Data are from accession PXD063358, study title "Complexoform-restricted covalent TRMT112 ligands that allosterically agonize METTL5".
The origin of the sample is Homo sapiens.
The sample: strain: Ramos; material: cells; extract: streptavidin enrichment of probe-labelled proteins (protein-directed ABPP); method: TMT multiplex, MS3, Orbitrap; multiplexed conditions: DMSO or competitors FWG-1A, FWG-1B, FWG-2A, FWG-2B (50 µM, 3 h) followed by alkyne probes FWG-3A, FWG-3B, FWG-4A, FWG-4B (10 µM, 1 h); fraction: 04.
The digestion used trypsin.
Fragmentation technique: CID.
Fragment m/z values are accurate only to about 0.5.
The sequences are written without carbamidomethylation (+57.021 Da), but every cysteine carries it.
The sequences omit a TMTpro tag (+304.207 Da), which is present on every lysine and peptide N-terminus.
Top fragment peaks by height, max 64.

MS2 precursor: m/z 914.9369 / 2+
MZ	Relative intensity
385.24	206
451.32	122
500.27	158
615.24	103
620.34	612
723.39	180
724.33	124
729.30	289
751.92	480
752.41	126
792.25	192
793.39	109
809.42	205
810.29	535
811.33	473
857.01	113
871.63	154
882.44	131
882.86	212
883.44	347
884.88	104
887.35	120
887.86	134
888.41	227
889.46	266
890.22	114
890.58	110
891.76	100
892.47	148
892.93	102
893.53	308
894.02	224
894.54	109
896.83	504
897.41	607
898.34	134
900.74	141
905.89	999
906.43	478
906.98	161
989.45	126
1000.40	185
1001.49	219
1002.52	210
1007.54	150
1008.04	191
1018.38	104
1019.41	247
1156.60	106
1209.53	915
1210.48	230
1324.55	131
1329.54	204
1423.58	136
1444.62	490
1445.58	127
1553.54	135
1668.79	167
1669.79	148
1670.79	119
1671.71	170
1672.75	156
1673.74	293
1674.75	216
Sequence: TVDGYMNEDDLPR - confident, 99%
Modified residues: only the fixed ones
Elemental formula: C71[13C]7H122N18[15N]2O28S
Calculated monoisotopic mass: 1827.8634 Da
Bond coverage: 7 of 12
Stretches of unproven order: G4-Y5, M6-E8, L11-R13
Fragment assignments:
ion	m/z
y3	385.24
y4	500.27
y5	615.24
y8	989.45
y10	1209.53
y11	1324.55
y12	1423.58
b3	620.34
b9	1329.54
b10	1444.62
prec-H2O++	905.89
y10 iso1	1210.48
b10 iso1	1445.58